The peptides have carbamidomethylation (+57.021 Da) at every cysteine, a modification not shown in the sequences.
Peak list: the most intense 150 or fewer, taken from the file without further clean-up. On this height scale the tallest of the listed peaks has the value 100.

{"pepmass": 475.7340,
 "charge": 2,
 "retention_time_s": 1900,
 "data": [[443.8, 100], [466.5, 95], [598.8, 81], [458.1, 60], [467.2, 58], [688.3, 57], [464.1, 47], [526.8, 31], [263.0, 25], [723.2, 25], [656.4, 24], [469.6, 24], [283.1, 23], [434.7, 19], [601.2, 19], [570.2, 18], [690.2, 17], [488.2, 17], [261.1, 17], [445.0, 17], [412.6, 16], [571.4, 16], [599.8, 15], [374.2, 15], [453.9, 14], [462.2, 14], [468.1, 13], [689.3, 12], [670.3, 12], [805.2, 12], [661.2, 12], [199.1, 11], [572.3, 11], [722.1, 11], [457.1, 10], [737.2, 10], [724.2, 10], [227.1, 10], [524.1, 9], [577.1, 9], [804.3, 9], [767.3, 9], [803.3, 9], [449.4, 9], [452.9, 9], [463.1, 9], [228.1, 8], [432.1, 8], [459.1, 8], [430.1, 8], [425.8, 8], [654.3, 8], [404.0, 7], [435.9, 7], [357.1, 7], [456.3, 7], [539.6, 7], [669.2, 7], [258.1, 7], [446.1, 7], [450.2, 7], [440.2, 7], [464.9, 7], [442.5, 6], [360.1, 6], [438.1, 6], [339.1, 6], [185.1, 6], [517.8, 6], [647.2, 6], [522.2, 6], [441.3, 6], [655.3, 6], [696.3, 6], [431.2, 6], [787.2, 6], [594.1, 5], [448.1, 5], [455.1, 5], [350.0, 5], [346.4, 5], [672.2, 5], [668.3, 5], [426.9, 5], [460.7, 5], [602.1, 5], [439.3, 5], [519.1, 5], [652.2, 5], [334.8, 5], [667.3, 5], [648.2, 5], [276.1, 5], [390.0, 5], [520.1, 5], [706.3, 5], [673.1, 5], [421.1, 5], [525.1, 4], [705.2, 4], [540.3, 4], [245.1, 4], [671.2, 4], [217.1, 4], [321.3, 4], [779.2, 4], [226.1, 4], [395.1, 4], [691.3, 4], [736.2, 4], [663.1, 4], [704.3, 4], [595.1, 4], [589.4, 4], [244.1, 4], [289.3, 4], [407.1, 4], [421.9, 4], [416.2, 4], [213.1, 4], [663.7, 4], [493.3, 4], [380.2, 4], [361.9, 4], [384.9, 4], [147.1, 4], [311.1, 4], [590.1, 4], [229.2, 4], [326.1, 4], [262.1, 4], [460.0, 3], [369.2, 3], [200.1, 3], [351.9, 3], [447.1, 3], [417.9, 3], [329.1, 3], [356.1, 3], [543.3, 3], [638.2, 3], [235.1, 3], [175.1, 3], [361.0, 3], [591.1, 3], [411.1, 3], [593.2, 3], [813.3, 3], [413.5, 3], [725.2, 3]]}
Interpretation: M[Oxidation]DSLNLNK 99%
Mods: oxidation on M1
Calculated mass: 949.4539 Da
Mass error: -0.5 ppm
Matched intensity: 22%
Cleavages seen: 7 of 7
Species: Escherichia coli
Neutral mass: 949.453 Da
Order not fixed by the main ion series: none
Interpreted peaks:
- y1, 147.1
- y2, 261.1
- b2, 263.0
- b3, 350.0
- y3, 374.2
- p-H2O²⁺, 466.5
- y4, 488.2
- b5, 577.1
- y5, 601.2
- y5 13C, 602.1
- y6-H2O, 670.3
- b6-H2O, 672.2
- y6, 688.3
- y6 13C, 689.3
- b6, 690.2
- b6 13C, 691.3
- b7-NH3, 787.2
- y7, 803.3
- b7, 804.3

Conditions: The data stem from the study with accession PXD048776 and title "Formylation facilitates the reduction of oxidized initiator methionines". Taxonomy: Escherichia coli. Conditions of this sample: method: C18 nanoLC, Orbitrap Fusion Lumos, positive mode, DDA CID. For digestion, trypsin was used. The fragmentation method was CID. Fragments were measured at unit resolution, so match them within 0.5 m/z.